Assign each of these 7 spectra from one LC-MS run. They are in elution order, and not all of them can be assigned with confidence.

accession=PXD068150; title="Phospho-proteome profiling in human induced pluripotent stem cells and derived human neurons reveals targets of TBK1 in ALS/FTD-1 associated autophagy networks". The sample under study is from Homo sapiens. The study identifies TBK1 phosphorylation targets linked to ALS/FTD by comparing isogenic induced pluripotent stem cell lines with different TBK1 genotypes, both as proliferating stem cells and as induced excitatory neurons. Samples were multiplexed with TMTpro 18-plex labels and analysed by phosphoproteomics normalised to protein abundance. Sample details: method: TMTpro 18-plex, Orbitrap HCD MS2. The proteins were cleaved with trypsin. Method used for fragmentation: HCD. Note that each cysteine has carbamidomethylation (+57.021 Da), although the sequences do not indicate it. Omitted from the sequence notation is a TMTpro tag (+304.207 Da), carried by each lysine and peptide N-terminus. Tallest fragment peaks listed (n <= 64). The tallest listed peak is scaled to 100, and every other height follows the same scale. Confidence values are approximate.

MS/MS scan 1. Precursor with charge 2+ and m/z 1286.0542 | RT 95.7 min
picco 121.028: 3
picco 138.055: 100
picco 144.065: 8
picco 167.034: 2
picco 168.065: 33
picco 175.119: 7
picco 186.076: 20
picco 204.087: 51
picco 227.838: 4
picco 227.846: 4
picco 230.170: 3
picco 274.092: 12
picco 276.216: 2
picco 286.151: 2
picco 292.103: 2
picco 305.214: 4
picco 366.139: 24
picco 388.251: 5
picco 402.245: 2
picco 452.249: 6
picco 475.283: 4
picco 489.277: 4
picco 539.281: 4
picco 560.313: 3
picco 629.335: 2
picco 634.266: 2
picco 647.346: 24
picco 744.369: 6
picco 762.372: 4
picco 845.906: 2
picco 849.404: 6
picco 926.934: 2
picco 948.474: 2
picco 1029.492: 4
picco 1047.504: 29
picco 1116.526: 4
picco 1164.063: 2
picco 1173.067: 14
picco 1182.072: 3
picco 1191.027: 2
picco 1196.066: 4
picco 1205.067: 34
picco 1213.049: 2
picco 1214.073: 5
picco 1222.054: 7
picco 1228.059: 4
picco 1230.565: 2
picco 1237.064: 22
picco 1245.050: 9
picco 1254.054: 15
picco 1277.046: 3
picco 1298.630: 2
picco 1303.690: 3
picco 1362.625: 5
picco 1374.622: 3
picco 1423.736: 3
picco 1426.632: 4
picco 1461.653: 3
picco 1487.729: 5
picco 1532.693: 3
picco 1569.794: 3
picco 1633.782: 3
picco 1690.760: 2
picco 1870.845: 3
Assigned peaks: y1 +R = 175.12, y3 +VQ = 402.25, y4 +S = 489.28, y5 +A = 560.31, y6 +S = 647.35, y7 +D = 762.37, y8 +S = 849.40, y10 +PT = 1047.50, b1 +M[+15.9949] = 452.25, b2 +S = 539.28, y2-NH3 = 286.15, y6-H2O = 629.34, y7-H2O = 744.37, y10-H2O = 1029.49, y11-H3PO4 = 1116.53, y12-H3PO4 = 1230.57, y14-H3PO4 = 1374.62, y15-H3PO4 = 1461.65, y16-H3PO4 = 1532.69, y18-H3PO4 = 1690.76, b2-CH4SO = 475.28, b7-CH4SO = 948.47, b12-H3PO4 = 1426.63, p-H3PO4(2+) = 1237.06, p-CH4SO(2+) = 1254.05, p-H2O(2+) = 1277.05, tag ion = 305.21
Likeliest peptide: M[+15.9949]SPM[+15.9949]GTASGSNS[+79.9663]PTSDSASVQR
ID confidence: very high
Also possible: none
Mass error: -0.5 ppm; Intensity explained: 30%; Precursor neutral mass: 2570.094 Da; Order taken from the database: P3-S12, P13-T14, V20-Q21

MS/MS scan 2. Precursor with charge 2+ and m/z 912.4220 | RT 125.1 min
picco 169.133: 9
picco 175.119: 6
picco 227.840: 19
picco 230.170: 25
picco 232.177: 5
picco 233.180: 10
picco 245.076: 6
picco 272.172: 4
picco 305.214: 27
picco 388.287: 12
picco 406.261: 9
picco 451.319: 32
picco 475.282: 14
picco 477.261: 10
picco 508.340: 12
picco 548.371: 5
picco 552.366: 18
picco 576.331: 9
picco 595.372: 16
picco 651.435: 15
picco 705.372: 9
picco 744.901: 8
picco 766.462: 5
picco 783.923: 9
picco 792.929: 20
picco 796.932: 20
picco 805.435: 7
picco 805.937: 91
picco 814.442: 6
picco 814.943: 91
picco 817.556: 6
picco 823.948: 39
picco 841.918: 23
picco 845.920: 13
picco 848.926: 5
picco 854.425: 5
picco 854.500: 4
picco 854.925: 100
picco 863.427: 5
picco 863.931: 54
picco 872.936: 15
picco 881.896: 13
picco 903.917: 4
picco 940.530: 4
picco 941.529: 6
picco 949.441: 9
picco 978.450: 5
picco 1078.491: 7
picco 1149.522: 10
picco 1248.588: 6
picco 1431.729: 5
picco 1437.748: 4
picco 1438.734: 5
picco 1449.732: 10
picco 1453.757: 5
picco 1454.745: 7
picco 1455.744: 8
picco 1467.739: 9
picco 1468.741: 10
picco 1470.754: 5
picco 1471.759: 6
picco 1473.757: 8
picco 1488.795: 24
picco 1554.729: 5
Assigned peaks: y1 +K = 451.32, y2 +T = 552.37, y3 +V = 651.44, y4 +D = 766.46, y6 +SS = 940.53, b1 +T = 406.26, b2-H3PO4 = 475.28, p-H3PO4(2+) = 863.43, tag ion = 305.21
Likeliest peptide: TS[+79.9663]GSS[+79.9663]SSDVTK
ID confidence: low
Also possible: TS[+79.9663]GS[+79.9663]SSSDVTK (very low); TSGS[+79.9663]S[+79.9663]SSDVTK (very low)
Precursor neutral mass: 1822.829 Da

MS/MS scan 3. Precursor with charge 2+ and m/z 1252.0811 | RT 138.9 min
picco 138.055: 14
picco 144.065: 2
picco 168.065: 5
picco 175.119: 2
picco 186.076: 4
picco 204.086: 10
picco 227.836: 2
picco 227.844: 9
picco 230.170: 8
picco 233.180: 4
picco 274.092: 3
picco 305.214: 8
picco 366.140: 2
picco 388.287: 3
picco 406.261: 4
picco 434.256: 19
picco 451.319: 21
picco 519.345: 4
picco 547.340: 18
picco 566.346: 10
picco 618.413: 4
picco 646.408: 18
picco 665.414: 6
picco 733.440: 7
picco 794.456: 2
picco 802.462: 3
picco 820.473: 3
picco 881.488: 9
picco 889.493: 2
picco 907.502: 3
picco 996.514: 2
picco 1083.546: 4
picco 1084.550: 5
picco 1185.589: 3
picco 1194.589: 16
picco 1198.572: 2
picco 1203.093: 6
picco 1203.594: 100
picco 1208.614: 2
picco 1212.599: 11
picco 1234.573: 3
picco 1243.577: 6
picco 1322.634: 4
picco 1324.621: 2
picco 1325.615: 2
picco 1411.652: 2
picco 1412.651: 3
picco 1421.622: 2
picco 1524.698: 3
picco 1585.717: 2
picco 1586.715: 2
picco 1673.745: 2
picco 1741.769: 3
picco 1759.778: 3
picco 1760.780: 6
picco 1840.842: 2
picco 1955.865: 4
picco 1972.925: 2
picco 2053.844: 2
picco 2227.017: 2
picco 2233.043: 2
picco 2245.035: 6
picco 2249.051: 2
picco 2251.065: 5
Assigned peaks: y1 +K = 451.32, y2 +D = 566.35, y3 +V = 665.41, y4 +E = 794.46, y5 +S = 881.49, y6 +D = 996.51, y7 +S = 1083.55, y8 +D = 1198.57, b1 +E = 434.26, b2 +L = 547.34, b3 +V = 646.41, b4 +S = 733.44, b5 +S = 820.47, b6 +S = 907.50, y10-H3PO4 = 1324.62, y11-H3PO4 = 1411.65, y13-H3PO4 = 1585.72, y15-H3PO4 = 1759.78, b5-H2O = 802.46, b6-H2O = 889.49, b11-H3PO4 = 1322.63, b13-H3PO4 = 1524.70, a1 = 406.26, a2 = 519.35, a3 = 618.41, p-H3PO4(2+) = 1203.09, p-NH3(2+) = 1243.58, tag ion = 305.21, y7 13C = 1084.55, y10-H3PO4 13C = 1325.62, y11-H3PO4 13C = 1412.65, y13-H3PO4 13C = 1586.72, y15-H3PO4 13C = 1760.78
Likeliest peptide: ELVSSSSSGS[+79.9663]DSDSEVDK
ID confidence: low
Also possible: ELVSSSSS[+79.9663]GSDSDSEVDK (very low); ELVSSSS[+79.9663]SGSDSDSEVDK (very low)
Precursor neutral mass: 2502.148 Da

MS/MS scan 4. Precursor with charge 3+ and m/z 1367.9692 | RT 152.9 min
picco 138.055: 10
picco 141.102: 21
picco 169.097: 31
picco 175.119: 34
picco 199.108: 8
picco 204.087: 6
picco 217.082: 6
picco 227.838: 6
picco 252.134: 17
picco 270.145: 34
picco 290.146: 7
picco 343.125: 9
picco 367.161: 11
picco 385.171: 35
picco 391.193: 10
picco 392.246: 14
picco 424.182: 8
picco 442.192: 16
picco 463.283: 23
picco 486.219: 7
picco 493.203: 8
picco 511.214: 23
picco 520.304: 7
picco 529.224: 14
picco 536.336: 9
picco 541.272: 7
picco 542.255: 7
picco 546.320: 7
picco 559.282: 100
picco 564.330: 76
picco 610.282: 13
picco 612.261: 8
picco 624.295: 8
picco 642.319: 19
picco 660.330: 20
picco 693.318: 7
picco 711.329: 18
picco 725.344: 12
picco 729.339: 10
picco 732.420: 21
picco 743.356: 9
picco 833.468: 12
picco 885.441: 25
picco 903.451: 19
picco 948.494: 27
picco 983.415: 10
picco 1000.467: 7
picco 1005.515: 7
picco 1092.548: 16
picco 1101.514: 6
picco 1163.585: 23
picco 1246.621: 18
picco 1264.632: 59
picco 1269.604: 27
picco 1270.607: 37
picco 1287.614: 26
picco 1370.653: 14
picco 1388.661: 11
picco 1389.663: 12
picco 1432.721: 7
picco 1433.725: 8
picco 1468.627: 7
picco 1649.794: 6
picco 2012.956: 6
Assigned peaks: y1 +R = 175.12, y2 +D = 290.15, y3 +T = 391.19, y5 +PA = 559.28, y6 +T = 660.33, y9 +GS[+79.9663]V = 983.42, y14 = 1468.63, b1 +S = 392.25, b2 +A = 463.28, b3 +T = 564.33, b5 +PA = 732.42, b6 +T = 833.47, b7 +D = 948.49, b8 +G = 1005.52, b9 +S = 1092.55, b10 +A = 1163.59, b11 +T = 1264.63, b13 +PA = 1432.72, y5-H2O = 541.27, y5-NH3 = 542.26, y6-H2O = 642.32, y9-H3PO4 = 885.44, y10-H3PO4 = 1000.47, y11-H3PO4 = 1101.51, y13-H3PO4 = 1269.60, y14-H3PO4 = 1370.65, b3-H2O = 546.32, b11-H2O = 1246.62, a3 = 536.34, int PA-CO = 141.10, int PA = 169.10, int TP = 199.11, int TD = 217.08, int ATP-H2O = 252.13, int ATP = 270.15, int PATD = 385.17, int PATDG = 442.19, int PATDGS = 529.22, y13-H3PO4 13C = 1270.61, b13 13C = 1433.73
Likeliest peptide: SATPATDGSATPATDGSVTPATDGSITPATDGS[+79.9663]VTPATDR
ID confidence: low
Also possible: SATPATDGSATPATDGSVTPATDGSITPATDGSVT[+79.9663]PATDR (very low)
Precursor neutral mass: 4100.886 Da

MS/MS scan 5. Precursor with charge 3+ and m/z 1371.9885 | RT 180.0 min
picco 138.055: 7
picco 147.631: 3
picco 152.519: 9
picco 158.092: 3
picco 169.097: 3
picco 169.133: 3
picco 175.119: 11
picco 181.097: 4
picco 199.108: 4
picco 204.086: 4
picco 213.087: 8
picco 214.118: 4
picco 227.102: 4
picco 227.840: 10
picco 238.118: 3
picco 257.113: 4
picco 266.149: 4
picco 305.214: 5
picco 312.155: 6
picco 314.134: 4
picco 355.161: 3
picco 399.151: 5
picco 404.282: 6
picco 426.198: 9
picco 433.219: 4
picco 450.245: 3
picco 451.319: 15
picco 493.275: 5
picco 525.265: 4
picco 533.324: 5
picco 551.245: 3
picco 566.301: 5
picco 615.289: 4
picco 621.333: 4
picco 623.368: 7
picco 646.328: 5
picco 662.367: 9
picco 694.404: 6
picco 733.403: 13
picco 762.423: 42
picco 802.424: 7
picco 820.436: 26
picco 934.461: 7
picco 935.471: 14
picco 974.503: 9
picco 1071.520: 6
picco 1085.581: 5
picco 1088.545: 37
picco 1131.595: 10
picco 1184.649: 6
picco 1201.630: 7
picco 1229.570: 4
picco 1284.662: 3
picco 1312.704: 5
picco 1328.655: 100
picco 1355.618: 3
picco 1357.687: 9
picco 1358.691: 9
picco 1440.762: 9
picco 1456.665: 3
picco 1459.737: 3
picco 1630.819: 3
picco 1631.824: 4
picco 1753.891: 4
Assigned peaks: y1 +K = 451.32, y3 +GD = 623.37, y4 +A = 694.40, y9 = 1229.57, y9(2+) = 615.29, b1 +V = 404.28, b2 +E = 533.32, b3 +E = 662.37, b4 +A = 733.40, b5 +S = 820.44, b8 +PPA = 1085.58, b9 +V = 1184.65, b10 +Q = 1312.70, b11 +Q = 1440.76, b14 +PTD = 1753.89, y7-H3PO4 = 935.47, y9-H3PO4 = 1131.60, y9-H3PO4(2+) = 566.30, y11-H3PO4 = 1357.69, y14-H3PO4 = 1630.82, b5-H2O = 802.42, int PPA = 266.15, int PTD = 314.13, int PPAVQ = 493.28, int PPAVQQ = 621.33, tag ion = 305.21, y11-H3PO4 13C = 1358.69, y14-H3PO4 13C = 1631.82
Likeliest peptide: VEEASPPAVQQPTDPAS[+79.9663]PTVATTPEPVGS[+79.9663]DAGDK
ID confidence: moderate
Also possible: VEEASPPAVQQPTDPASPTVATT[+79.9663]PEPVGS[+79.9663]DAGDK (very low); VEEASPPAVQQPTDPASPT[+79.9663]VATTPEPVGS[+79.9663]DAGDK (very low)
Precursor neutral mass: 4112.944 Da

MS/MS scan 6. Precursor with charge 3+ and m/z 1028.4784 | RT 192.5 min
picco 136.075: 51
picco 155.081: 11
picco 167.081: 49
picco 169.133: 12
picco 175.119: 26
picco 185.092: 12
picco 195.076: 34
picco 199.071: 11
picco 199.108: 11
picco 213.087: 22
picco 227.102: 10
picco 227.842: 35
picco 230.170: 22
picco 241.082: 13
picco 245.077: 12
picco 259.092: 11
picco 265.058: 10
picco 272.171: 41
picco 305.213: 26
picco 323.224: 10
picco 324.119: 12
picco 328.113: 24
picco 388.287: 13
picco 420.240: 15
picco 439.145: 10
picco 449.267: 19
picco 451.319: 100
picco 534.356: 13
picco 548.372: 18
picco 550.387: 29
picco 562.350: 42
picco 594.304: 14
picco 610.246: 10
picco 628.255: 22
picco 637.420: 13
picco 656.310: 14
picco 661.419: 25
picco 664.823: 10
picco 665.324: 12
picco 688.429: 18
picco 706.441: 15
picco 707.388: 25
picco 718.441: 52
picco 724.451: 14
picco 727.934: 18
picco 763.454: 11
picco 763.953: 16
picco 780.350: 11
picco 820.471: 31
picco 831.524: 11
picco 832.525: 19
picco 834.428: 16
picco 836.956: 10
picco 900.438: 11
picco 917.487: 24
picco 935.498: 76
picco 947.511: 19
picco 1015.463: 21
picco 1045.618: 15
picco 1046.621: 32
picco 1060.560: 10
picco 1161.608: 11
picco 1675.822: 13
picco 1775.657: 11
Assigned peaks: y1 +K = 451.32, y2 +V = 550.39, y3 +S = 637.42, y4 +S = 724.45, y9(2+) = 664.82, b1 +D = 420.24, b3 +SS = 594.30, b4 +I = 707.39, b5 +I = 820.47, b6 +D = 935.50, y4-H2O = 706.44, y9-NH3(2+) = 656.31, b6-H2O = 917.49, tag ion = 305.21, y9(2+) 13C = 665.32
Likeliest peptide: DSSIIDPGT[+79.9663]EQDLPS[+79.9663]PENSSVK
ID confidence: moderate
Also possible: none
Precursor neutral mass: 3082.413 Da

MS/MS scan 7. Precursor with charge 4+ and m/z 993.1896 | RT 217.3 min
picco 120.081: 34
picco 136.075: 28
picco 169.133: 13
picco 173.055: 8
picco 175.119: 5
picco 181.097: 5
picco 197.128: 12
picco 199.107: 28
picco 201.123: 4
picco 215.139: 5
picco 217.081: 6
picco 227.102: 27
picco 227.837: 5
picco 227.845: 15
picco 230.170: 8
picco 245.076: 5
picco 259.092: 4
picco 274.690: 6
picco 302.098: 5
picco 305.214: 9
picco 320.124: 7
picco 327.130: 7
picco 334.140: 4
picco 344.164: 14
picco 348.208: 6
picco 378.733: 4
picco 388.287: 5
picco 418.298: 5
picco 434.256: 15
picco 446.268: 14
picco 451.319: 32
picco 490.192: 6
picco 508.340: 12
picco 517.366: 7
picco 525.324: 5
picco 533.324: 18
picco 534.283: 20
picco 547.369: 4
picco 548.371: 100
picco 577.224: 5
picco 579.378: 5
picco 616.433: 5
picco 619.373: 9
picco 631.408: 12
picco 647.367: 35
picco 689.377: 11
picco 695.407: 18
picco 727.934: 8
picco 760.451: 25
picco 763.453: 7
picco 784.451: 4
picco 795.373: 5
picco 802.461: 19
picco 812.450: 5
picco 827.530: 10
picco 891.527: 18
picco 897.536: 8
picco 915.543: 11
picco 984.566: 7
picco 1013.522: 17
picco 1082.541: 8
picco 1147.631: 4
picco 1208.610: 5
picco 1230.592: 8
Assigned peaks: y1 +K = 451.32, y2 +P = 548.37, y2(2+) = 274.69, y3 +M[+15.9949] = 695.41, y3(2+) = 348.21, y5 +PV = 891.53, y5(2+) = 446.27, b1 +E = 434.26, b2 +V = 533.32, b6 = 1013.52, y3-CH4SO = 631.41, y5-CH4SO = 827.53, b4-H3PO4 = 689.38, b5-H3PO4 = 802.46, b6-H3PO4 = 915.54, b7-H3PO4 = 1082.54, int PV-CO = 169.13, int GD = 173.06, int TP-H2O = 181.10, int PV = 197.13, int TP = 199.11, int LT = 215.14, int DT = 217.08, int ED = 245.08, int DGE = 302.10, int PVM[+15.9949] = 344.16, imm(Y) = 136.08, tag ion = 305.21
Likeliest peptide: EVSS[+79.9663]LLS[+79.9663]YTQDLTGDGDGEDGDGSDTPVM[+15.9949]PK
ID confidence: very low
Also possible: EVS[+79.9663]SLLS[+79.9663]YTQDLTGDGDGEDGDGSDTPVM[+15.9949]PK (very low); EVSS[+79.9663]LLSYT[+79.9663]QDLTGDGDGEDGDGSDTPVM[+15.9949]PK (very low); EVS[+79.9663]SLLSYT[+79.9663]QDLTGDGDGEDGDGSDTPVM[+15.9949]PK (very low)
Precursor neutral mass: 3968.729 Da